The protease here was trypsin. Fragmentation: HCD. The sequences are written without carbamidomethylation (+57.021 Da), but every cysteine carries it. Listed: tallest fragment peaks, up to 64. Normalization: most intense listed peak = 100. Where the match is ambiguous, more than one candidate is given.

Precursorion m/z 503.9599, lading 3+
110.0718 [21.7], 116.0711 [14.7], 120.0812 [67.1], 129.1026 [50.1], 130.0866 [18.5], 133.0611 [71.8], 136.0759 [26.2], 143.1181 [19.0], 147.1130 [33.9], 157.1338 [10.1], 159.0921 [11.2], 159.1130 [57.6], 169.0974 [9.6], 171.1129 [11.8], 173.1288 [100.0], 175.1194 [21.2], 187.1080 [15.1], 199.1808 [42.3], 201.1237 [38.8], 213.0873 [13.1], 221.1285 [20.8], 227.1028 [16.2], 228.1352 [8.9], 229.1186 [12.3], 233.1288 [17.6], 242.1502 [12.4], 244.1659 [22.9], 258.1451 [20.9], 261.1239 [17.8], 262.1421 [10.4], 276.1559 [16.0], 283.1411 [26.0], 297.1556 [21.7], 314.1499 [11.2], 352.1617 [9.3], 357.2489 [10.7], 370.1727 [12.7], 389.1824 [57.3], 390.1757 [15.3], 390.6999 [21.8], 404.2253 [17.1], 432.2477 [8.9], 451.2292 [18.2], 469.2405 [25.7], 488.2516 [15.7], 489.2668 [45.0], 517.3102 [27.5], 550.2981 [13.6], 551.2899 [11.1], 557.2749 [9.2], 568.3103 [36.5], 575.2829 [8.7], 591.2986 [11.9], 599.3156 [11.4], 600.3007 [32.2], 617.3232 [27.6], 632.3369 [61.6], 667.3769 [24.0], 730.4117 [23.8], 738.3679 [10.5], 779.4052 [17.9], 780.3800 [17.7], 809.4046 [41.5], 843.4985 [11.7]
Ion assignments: {"y1 +K": 147.1130, "y2 +E": 276.1559, "y4 +GV": 432.2477, "y5 +G": 489.2668, "y6 +Q": 617.3232, "y7 +L": 730.4117, "y8 +L": 843.4985, "b5": 469.2405, "b6 +V": 568.3103, "b7 +V": 667.3769, "y1-18": 129.1026, "y1-17": 130.0866, "y2-18": 258.1451, "y6-18": 599.3156, "y6-17": 600.3007, "b5-18": 451.2292, "b6-18": 550.2981, "b6-17": 551.2899, "int(PAN)": 283.1411, "int(PANS)": 370.1727}
Top candidate: VPANSVVLLQGGVEK [0.99]
Elemental formula: C67H116N18O21
Calculated monoisotopic mass: 1508.8562 Da
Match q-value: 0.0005
Precursor neutral mass: 1508.858 Da
Order not fixed by the main ion series: V1-S5, G12-V13